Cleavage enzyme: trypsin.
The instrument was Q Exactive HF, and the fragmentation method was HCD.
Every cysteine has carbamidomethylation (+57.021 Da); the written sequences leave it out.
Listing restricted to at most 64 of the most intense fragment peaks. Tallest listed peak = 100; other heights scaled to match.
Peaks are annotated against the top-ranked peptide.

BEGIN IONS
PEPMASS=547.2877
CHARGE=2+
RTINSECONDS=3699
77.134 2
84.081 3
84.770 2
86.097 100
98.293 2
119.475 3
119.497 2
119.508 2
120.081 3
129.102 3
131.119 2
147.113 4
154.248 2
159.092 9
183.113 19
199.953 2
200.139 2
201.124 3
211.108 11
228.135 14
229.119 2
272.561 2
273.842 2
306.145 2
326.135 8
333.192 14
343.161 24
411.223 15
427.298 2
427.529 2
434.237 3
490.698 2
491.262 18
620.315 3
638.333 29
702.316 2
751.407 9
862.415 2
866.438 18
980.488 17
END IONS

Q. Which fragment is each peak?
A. 84.081 is immonium K-NH3 | 86.097 is immonium L/I | 120.081 is immonium F | 129.102 is y1-H2O | 147.113 is y1 | 159.092 is immonium W | 200.139 is a2 | 201.124 is internal DL-CO | 211.108 is b2-NH3 | 228.135 is b2 | 229.119 is internal DL | 306.145 is internal FGT | 326.135 is b3-NH3 | 333.192 is y2 | 343.161 is b3 | 434.237 is y3 | 491.262 is y4 | 620.315 is y5-H2O | 638.333 is y5 | 751.407 is y6 | 866.438 is y7 | 980.488 is y8

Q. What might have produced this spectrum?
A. LNDLFGTWK (prob. 99%)

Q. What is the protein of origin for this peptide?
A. Large ribosomal subunit protein uL4 (RpL4, P09180), residues 263 to 271.

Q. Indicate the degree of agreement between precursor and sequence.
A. Theoretical m/z 547.2875; mass error +0.4 ppm.

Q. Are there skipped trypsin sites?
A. No missed cleavages.